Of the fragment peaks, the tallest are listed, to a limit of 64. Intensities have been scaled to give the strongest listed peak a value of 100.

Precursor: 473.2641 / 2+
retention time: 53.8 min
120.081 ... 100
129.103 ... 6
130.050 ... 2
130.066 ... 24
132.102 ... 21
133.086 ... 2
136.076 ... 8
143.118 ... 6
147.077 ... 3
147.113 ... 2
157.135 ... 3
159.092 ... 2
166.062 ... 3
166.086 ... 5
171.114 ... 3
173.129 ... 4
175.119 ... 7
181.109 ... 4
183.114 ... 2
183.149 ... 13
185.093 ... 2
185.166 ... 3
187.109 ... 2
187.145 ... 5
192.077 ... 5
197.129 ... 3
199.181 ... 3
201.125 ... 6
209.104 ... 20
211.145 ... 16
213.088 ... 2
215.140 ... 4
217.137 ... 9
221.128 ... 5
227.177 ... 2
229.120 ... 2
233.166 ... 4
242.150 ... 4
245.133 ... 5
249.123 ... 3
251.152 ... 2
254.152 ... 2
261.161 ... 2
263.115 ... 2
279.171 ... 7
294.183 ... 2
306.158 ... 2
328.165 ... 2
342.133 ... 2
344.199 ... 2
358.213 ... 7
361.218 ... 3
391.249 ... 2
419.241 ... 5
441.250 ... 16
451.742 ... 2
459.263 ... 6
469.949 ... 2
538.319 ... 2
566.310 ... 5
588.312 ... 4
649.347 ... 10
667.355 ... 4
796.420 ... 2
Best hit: AHPLFTFL (99%)
Modified residues: none; Precursor error: +1.8 ppm; Share of listed intensity explained: 56%; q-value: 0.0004; Protein match: Glutathione peroxidase 1 (Gpx1, P11352); Cleavage: one end was not made by the enzyme; Order taken from the database: A1-H2
Fragment annotation:
120.08,F immonium
132.10,y1
181.11,a2
183.15,PL-CO internal
209.10,b2
211.15,PL internal
221.13,FT-CO internal
249.12,FT internal
261.16,y2-H2O
279.17,y2
306.16,b3
358.21,PLF internal
391.25,a4
419.24,b4
459.26,PLFT internal
566.31,b5
649.35,b6-H2O
667.36,b6
796.42,b7-H2O

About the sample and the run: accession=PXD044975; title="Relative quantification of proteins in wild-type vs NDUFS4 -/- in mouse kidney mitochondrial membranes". Species sampled: Mus musculus. The sample: material: kidney mitochondrial membranes; genotype: Ndufs4 knockout (-/-); health: Leigh syndrome model; time: age 4-5 weeks. Proteins were cut into peptides with trypsin. MS/MS on Q Exactive HF, fragmentation by HCD.